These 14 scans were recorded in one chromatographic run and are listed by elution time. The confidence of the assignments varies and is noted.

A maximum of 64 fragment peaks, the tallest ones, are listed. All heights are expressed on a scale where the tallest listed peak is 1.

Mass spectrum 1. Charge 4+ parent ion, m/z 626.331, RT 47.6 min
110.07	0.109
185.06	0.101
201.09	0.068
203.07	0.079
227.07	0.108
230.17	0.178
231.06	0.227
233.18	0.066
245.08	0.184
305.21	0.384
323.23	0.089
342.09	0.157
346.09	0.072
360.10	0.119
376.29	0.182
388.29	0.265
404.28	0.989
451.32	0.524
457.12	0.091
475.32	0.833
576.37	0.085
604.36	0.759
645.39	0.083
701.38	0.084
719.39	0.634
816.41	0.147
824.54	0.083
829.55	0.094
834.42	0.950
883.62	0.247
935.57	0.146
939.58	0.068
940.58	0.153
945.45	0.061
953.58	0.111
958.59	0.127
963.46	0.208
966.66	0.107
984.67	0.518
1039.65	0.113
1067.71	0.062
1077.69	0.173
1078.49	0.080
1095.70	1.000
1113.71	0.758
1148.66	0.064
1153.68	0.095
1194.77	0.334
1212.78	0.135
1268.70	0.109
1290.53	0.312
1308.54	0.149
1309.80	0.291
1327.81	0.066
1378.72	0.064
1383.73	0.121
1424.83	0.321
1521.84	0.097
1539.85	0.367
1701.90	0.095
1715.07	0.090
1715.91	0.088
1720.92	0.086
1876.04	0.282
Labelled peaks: none made
Putative peptide: not identified

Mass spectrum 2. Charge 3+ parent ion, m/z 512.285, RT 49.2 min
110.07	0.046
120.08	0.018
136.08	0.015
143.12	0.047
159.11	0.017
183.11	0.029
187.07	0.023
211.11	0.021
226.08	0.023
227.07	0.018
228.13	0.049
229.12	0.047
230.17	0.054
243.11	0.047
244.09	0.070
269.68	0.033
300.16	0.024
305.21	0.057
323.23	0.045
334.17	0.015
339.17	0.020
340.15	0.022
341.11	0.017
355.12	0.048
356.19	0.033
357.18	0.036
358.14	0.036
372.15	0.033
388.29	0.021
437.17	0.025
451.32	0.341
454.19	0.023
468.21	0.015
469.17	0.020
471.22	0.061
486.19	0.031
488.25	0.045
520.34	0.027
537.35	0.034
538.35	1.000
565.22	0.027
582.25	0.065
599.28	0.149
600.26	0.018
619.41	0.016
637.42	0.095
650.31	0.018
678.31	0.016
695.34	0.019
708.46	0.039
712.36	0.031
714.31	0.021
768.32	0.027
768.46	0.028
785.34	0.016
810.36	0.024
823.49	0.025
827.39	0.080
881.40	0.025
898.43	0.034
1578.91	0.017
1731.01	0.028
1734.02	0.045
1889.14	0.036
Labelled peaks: 187.07 int DA, 211.11 b_2-17, 228.13 b_2, 229.12 int LD, 243.11 int NQ, 244.09 int QD, 269.68 y_2(2+), 300.16 int LDA, 305.21 tag ion, 339.17 b_3-17, 356.19 b_3, 357.18 int DQL, 358.14 int NQD, 372.15 int QDQ, 451.32 y_1, 454.19 b_4-17, 471.22 b_4, 486.19 int NQDQ, 520.34 y_2-18, 538.35 y_2, 582.25 b_5-17, 599.28 b_5, 619.41 y_3-18, 637.42 y_3, 695.34 b_6-17, 708.46 y_4, 712.36 b_6, 810.36 b_7-17, 823.49 y_5, 827.39 b_7, 881.40 b_8-17, 898.43 b_8
Putative peptide: LNQDQLDAVSK[TMTpro]
Match confidence: 99%

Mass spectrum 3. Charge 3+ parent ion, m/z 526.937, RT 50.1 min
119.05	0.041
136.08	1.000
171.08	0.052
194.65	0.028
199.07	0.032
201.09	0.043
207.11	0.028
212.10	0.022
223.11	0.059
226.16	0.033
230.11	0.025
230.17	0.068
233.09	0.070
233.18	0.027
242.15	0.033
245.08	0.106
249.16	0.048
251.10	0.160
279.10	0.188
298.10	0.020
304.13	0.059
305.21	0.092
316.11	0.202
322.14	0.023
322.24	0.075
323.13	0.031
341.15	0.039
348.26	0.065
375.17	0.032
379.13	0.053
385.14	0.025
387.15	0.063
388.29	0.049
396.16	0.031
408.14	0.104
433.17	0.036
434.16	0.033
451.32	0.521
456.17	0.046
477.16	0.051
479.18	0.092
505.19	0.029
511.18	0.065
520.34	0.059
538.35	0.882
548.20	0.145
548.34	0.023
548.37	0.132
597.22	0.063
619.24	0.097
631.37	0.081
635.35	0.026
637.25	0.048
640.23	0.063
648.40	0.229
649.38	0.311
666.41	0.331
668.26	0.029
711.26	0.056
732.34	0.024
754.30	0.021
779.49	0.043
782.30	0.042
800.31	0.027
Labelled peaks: 136.08 imm Y, 201.09 int EA, 212.10 int AAS-18, 226.16 y_1(2+), 230.11 int AAS, 242.15 int IQ, 245.08 int DE, 251.10 a_2, 279.10 b_2, 298.10 int DEA-18, 304.13 int ASY-18, 305.21 tag ion, 316.11 int DEA, 322.14 int ASY, 387.15 int DEAA, 408.14 b_3, 451.32 y_1, 479.18 b_4, 520.34 y_2-18, 538.35 y_2, 619.24 b_6-18, 637.25 b_6, 648.40 y_3-18, 649.38 y_3-17, 666.41 y_3, 779.49 y_4, 782.30 b_7-18, 800.31 b_7
Putative peptide: YDEAASYIQSK[TMTpro]
Match confidence: 99%

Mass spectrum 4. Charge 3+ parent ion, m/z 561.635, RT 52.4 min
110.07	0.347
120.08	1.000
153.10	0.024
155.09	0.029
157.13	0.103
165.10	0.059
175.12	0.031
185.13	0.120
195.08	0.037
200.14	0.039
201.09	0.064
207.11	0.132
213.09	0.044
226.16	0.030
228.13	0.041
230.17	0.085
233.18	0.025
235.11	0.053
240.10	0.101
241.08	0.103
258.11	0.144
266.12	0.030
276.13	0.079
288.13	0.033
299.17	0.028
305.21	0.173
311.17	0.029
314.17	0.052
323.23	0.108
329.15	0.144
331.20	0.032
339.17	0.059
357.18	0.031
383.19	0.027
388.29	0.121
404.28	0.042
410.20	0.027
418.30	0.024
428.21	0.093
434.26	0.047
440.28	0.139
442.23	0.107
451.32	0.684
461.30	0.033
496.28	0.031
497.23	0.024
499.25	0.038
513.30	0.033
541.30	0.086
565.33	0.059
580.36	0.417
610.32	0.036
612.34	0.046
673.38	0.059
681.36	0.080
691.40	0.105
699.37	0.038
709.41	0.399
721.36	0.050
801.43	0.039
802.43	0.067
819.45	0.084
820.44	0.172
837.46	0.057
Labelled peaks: 120.08 imm F, 157.13 a_2, 185.13 b_2, 200.14 int QV-28, 201.09 int AE, 207.11 int SF-28, 226.16 y_1(2+), 228.13 int QV, 235.11 int SF, 240.10 int EQ-18, 258.11 int EQ, 276.13 int FQ, 299.17 int QVA, 305.21 tag ion, 314.17 b_3, 329.15 int AEQ, 339.17 int EQV-18, 357.18 int EQV, 428.21 int AEQV, 442.23 b_4, 451.32 y_1, 513.30 a_5, 541.30 b_5, 580.36 y_2, 612.34 b_6, 681.36 b_7-18, 691.40 y_3-18, 699.37 b_7, 709.41 y_3, 819.45 y_4-18, 820.44 y_4-17, 837.46 y_4
Putative peptide: IAEQVASFQEEK[TMTpro]
Match confidence: 99%

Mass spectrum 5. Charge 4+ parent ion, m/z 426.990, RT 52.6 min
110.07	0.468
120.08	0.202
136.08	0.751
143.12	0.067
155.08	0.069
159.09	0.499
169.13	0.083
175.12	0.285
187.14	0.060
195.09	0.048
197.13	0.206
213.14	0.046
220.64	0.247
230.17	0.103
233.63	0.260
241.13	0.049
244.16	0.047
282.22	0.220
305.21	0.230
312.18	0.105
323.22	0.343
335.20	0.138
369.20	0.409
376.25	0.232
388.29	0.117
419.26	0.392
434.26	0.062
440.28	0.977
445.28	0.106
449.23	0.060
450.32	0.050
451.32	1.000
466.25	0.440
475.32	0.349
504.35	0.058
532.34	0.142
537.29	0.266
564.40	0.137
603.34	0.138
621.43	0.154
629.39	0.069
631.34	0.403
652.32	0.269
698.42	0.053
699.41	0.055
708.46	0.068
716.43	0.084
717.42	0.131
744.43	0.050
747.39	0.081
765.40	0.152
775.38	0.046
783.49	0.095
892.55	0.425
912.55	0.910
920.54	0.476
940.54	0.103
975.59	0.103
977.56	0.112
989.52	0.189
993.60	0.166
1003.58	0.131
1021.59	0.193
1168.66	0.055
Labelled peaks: 110.07 imm H, 136.08 imm Y, 175.12 y_1, 233.63 y_4(2+), 241.13 y_9(4+), 305.21 tag ion, 312.18 y_2, 369.20 y_3, 440.28 a_1, 449.23 y_4-17, 466.25 y_4, 537.29 y_5, 603.34 a_2, 631.34 b_2, 652.32 y_6, 716.43 a_3, 744.43 b_3, 747.39 y_7-18, 765.40 y_7, 912.55 a_5, 940.54 b_5, 1168.66 b_7
Putative peptide: [TMTpro]-YYIT[Dehydrated]IIDAPGHR
Match confidence: 85%

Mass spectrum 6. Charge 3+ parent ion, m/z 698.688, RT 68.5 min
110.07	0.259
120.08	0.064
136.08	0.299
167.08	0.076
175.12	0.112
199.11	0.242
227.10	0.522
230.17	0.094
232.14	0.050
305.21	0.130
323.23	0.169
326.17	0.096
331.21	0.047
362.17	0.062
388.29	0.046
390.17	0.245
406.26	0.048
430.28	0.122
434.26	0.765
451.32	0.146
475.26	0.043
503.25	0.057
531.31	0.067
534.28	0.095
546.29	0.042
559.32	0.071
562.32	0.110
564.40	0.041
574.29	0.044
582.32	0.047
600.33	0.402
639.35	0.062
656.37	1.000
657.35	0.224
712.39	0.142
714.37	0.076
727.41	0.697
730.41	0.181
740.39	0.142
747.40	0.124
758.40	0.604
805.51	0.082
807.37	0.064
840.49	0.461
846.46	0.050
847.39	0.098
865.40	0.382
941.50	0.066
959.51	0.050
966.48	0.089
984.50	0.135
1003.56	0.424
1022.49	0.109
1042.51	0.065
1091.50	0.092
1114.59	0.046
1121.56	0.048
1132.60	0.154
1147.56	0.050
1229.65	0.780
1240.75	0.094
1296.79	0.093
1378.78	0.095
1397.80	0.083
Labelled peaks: 136.08 imm Y, 175.12 y_1, 199.11 int TP, 227.10 int PE, 232.14 y_2, 305.21 tag ion, 326.17 int PEV, 331.21 y_3, 390.17 int PEY, 406.26 a_1, 430.28 y_4, 434.26 b_1, 503.25 int PEYL, 559.32 y_5, 574.29 int PEYLA, 639.35 y_6-17, 656.37 y_6, 727.41 y_7, 840.49 y_8, 847.39 b_5-18, 865.40 b_5, 1003.56 y_9, 1091.50 b_7, 1114.59 y_10-18, 1132.60 y_10, 1229.65 y_11
Putative peptide: [TMTpro]-EP[Oxidation]C[Carbamidomethyl]GTPEYLAPEVVGR
Match confidence: 55%

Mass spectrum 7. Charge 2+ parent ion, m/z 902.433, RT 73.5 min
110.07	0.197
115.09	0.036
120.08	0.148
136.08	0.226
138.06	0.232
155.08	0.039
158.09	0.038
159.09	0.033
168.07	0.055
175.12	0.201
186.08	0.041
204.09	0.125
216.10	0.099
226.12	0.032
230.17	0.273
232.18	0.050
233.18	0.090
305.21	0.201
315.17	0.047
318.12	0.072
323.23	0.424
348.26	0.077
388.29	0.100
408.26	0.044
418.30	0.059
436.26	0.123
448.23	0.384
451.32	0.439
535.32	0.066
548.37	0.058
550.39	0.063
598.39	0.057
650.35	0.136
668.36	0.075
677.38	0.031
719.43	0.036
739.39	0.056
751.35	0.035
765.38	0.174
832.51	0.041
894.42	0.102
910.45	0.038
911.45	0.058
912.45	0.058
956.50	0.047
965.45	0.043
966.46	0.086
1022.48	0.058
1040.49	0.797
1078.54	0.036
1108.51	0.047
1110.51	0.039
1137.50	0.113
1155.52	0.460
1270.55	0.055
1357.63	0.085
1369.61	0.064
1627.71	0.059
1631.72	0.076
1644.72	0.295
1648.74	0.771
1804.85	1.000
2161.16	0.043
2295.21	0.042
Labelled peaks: 136.08 imm Y, 158.09 y_1-17, 175.12 y_1, 305.21 tag ion, 318.12 y_2-17, 408.26 a_1, 436.26 b_1, 448.23 y_3, 535.32 b_2, 650.35 b_3, 765.38 b_4, 894.42 b_5, 910.45 y_7, 965.45 b_6, 1078.54 b_7, 1137.50 y_9-17
Putative peptide: [TMTpro]-MVDN[Deamidated]EAIYDIC[Carbamidomethyl]R
Match confidence: 99%

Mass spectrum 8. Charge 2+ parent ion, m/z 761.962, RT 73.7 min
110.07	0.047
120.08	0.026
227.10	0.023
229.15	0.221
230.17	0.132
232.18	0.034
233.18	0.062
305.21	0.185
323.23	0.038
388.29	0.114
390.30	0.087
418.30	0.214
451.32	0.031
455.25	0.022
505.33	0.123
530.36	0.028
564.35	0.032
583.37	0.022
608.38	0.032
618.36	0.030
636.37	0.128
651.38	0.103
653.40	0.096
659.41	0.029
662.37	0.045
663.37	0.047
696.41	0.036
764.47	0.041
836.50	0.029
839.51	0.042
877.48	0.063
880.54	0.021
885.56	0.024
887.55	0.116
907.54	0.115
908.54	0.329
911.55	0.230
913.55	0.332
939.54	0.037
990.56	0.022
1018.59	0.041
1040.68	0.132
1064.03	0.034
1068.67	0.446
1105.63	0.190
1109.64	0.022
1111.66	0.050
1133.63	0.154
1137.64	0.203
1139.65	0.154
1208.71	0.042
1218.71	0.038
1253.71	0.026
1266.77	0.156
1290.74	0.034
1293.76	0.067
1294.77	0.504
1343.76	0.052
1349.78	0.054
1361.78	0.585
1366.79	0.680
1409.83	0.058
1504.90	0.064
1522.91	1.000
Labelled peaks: 229.15 y_2, 305.21 tag ion, 390.30 a_1, 418.30 b_1, 455.25 y_4, 505.33 b_2, 583.37 b_5(2+), 608.38 a_3, 618.36 b_3-18, 636.37 b_3, 651.38 int SMK[TMTpro], 659.41 int K[TMTpro]PE, 696.41 b_7(2+), 887.55 y_5, 1018.59 y_6, 1040.68 a_4, 1068.67 b_4, 1105.63 y_7, 1266.77 a_6, 1294.77 b_6, 1522.91 p
Putative peptide: [TMTpro]-LSMK[TMTpro]PEPL
Match confidence: 99%

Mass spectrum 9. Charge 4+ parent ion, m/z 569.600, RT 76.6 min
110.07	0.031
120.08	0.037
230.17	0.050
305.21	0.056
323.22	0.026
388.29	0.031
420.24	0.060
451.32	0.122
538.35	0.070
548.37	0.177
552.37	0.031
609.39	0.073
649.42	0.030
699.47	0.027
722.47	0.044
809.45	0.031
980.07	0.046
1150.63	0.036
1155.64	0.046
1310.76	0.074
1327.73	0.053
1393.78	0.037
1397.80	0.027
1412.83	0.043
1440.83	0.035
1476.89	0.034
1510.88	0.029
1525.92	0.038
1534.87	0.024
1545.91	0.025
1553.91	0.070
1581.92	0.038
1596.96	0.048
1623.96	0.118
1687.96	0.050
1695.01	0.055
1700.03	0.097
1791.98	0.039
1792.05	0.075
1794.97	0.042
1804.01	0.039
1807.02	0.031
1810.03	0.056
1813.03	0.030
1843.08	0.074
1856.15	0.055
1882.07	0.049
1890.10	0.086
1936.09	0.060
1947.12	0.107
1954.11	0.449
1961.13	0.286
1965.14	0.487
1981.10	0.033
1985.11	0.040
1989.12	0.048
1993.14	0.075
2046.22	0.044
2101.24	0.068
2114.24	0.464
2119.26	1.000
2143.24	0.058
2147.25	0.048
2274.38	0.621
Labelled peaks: 305.21 tag ion, 420.24 b_1, 451.32 y_1, 538.35 y_2, 609.39 y_3, 722.47 y_4, 1310.76 y_9, 1412.83 a_7, 1440.83 b_7, 1525.92 a_8, 1553.91 b_8, 1856.15 y_11
Putative peptide: [TMTpro]-DLK[TMTpro]PENLLLASK[TMTpro] with a sodium ion in place of a proton (+21.982 Da); the site is not settled
Match confidence: 40%

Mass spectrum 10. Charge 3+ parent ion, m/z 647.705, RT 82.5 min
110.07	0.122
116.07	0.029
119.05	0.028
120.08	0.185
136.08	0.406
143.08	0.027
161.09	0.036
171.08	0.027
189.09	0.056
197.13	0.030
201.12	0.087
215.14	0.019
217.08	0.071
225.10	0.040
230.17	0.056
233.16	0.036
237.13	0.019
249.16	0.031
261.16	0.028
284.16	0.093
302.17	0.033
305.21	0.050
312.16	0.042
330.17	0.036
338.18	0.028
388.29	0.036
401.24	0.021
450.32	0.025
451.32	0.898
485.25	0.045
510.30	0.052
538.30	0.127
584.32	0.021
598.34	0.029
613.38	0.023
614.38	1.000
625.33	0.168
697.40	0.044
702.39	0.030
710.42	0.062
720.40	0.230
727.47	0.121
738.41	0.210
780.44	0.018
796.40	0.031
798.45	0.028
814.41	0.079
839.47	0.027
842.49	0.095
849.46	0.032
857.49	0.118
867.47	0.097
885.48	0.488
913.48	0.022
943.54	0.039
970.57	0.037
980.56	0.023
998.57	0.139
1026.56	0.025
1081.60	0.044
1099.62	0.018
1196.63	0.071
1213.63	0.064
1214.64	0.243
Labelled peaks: 110.07 imm H, 120.08 imm F, 136.08 imm Y, 161.09 a_2, 171.08 b_2-18, 189.09 b_2, 197.13 int TL-18, 201.12 int SL, 215.14 int TL, 217.08 int TD, 225.10 int HS, 233.16 int LF-28, 237.13 int VH, 261.16 int LF, 284.16 b_3-18, 302.17 b_3, 305.21 tag ion, 312.16 int LTD-18, 330.17 int LTD, 338.18 int HSL, 401.24 b_4, 451.32 y_1, 485.25 int HSLF, 510.30 a_5, 538.30 b_5, 614.38 y_2, 625.33 b_6, 710.42 a_7, 720.40 b_7-18, 727.47 y_3, 738.41 b_7, 842.49 y_4, 857.49 a_8, 867.47 b_8-18, 885.48 b_8, 943.54 y_5, 970.57 a_9, 980.56 b_9-18, 998.57 b_9, 1081.60 b_10-18, 1099.62 b_10, 1196.63 b_11-18, 1214.64 b_11
Putative peptide: STLVHSLFLTDLYK[TMTpro]
Match confidence: 99%

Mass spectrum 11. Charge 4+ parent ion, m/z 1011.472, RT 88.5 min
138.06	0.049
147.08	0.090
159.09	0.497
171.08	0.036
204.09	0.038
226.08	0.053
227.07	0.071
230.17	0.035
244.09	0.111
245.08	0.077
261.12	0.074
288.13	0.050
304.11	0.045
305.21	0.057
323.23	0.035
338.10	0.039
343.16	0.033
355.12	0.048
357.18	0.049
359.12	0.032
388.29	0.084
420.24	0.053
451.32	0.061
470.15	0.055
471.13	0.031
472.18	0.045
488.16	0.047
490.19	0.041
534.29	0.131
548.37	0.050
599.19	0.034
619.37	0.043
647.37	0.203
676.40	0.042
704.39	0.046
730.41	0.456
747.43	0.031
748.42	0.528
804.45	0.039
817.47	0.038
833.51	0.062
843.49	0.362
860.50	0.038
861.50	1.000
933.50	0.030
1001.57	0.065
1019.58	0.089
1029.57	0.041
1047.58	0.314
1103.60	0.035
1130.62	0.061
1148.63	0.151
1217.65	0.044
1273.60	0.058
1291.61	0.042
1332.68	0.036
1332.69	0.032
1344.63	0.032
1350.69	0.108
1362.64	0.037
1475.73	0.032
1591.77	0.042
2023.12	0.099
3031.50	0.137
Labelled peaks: 147.08 y_1, 159.09 imm W, 226.08 y_2-18, 227.07 y_2-17, 244.09 y_2, 245.08 int ED, 288.13 int WT, 304.11 int TSD, 305.21 tag ion, 343.16 int QDV, 355.12 y_3-18, 357.18 int LQD, 359.12 int GDGE, 420.24 b_1, 470.15 y_4-18, 471.13 y_4-17, 488.16 y_4, 490.19 int WTSD, 534.29 b_2, 599.19 y_5-18, 619.37 a_3, 647.37 b_3, 676.40 int NK[TMTpro]E, 730.41 b_4-18, 747.43 int NK[TMTpro]EA, 748.42 b_4, 804.45 int EQNK[TMTpro], 833.51 a_5, 843.49 b_5-18, 861.50 b_5, 1019.58 a_6, 1029.57 b_6-18, 1047.58 b_6, 1130.62 b_7-18, 1148.63 b_7, 1217.65 b_8-18, 1332.68 b_9-18, 1350.69 b_9, 1591.77 b_11-18
Putative peptide: [TMTpro]-DNLTLWTSDMQGDGEEQNK[TMTpro]EALQDVEDEN[Ammonia-loss]Q
Match confidence: 40%

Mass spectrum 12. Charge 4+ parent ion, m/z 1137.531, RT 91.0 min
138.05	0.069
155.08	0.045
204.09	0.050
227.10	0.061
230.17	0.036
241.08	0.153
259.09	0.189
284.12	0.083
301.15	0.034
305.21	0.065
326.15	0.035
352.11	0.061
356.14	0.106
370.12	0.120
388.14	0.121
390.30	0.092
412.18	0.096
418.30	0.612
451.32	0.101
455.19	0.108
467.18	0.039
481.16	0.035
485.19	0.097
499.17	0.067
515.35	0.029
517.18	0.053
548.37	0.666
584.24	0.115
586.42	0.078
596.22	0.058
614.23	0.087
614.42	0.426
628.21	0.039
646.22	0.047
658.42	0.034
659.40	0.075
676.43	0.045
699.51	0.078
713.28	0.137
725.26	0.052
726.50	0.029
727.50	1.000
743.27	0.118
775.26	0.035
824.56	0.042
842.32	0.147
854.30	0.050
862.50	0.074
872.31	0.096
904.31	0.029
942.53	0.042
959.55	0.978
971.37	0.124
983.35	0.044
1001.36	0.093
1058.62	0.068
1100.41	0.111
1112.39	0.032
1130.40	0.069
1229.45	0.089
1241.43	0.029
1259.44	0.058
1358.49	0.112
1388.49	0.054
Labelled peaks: 155.08 int PG, 227.10 int EP, 241.08 int EE-18, 259.09 int EE, 284.12 int PGE, 305.21 tag ion, 356.14 int EEP, 370.12 int EEE-18, 388.14 int EEE, 390.30 a_1, 412.18 int PGEQ, 418.30 b_1, 451.32 y_1, 485.19 int EEEP, 515.35 b_2, 517.18 int EEEE, 548.37 y_2, 586.42 a_3, 614.23 int PEEEE, 614.42 b_3, 658.42 y_3-18, 659.40 y_3-17, 676.43 y_3, 699.51 a_4, 727.50 b_4, 743.27 int PEEEEE, 824.56 b_5, 862.50 y_5, 942.53 y_6-17, 959.55 y_6, 1058.62 y_7
Putative peptide: [TMTpro]-LPVLPPM[Oxidation]EEEEEEEEPEEEEEEEEEEVPGEQPK[TMTpro] at M+1
Match confidence: 85%

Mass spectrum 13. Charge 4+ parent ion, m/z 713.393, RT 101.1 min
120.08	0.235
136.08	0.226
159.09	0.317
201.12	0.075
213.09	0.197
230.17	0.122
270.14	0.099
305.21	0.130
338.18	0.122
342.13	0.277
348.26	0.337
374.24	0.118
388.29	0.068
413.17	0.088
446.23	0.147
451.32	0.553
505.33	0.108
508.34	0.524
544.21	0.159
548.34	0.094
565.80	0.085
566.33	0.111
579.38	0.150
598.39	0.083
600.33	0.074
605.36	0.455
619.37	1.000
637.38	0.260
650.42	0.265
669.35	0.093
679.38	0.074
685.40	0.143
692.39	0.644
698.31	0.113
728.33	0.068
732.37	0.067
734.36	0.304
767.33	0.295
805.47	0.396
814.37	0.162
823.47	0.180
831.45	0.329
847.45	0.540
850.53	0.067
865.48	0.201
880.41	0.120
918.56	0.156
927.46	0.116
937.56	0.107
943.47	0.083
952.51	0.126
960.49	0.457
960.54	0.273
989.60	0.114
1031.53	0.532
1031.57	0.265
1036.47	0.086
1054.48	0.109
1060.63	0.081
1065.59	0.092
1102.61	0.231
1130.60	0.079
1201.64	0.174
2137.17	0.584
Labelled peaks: 136.08 imm Y, 201.12 int LS, 213.09 int PD, 305.21 tag ion, 338.18 y_4-17(2+), 342.13 int PDE, 413.17 int PDEA, 451.32 y_1, 505.33 b_2, 548.34 y_2, 605.36 y_3, 619.37 b_3, 692.39 y_4, 805.47 y_5, 831.45 b_5, 918.56 y_6, 943.47 b_6-17, 960.49 b_6, 989.60 y_7, 1031.53 b_7, 1060.63 y_8, 1102.61 a_8, 1130.60 b_8, 1201.64 b_9
Putative peptide: [TMTpro]-SINPDEAVAYGAAVQAAILSGD[Dehydrated]K[TMTpro]
Match confidence: 90%

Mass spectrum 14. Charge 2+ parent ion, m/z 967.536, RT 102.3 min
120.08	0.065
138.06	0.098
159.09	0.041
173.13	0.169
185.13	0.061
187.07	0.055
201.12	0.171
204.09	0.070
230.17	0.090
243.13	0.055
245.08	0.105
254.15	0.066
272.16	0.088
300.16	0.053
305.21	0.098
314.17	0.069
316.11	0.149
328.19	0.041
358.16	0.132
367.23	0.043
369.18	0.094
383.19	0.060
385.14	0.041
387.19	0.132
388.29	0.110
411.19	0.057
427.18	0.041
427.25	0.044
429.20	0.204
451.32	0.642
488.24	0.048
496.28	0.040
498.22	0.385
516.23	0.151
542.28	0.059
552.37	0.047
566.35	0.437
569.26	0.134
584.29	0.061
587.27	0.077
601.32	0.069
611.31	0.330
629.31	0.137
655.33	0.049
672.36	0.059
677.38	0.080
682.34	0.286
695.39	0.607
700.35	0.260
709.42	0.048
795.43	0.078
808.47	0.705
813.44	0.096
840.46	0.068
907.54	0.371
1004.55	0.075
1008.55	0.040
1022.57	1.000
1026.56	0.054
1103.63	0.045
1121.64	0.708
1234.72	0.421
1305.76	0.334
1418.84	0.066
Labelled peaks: 173.13 a_2, 185.13 int LA, 187.07 int AD, 201.12 b_2, 243.13 int EL, 245.08 int DE, 254.15 b_3-18, 272.16 b_3, 300.16 int LAD, 305.21 tag ion, 314.17 int ELA, 316.11 int ADE, 328.19 int LVD, 358.16 int DEL, 369.18 b_4-18, 387.19 b_4, 427.25 int ELAL, 429.20 int LADE, 451.32 y_1, 488.24 a_5, 498.22 b_5-18, 516.23 b_5, 566.35 y_2, 601.32 a_6, 611.31 b_6-18, 629.31 b_6, 672.36 a_7, 677.38 y_3-18, 682.34 b_7-18, 695.39 y_3, 700.35 b_7, 795.43 b_8-18, 808.47 y_4, 813.44 b_8, 907.54 y_5, 1004.55 y_6-18, 1022.57 y_6, 1103.63 y_7-18, 1121.64 y_7, 1234.72 y_8, 1305.76 y_9, 1418.84 y_10
Putative peptide: SLADELALVDVLEDK[TMTpro]
Match confidence: 99%

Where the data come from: Sample origin: Rattus norvegicus. Recorded for this sample: material: hippocampus; time: young adult (8 weeks old at start); tmt mix: ethanol gavage and water gavage rats; fraction: 12. For digestion, trypsin was used. Measured on Q Exactive HF.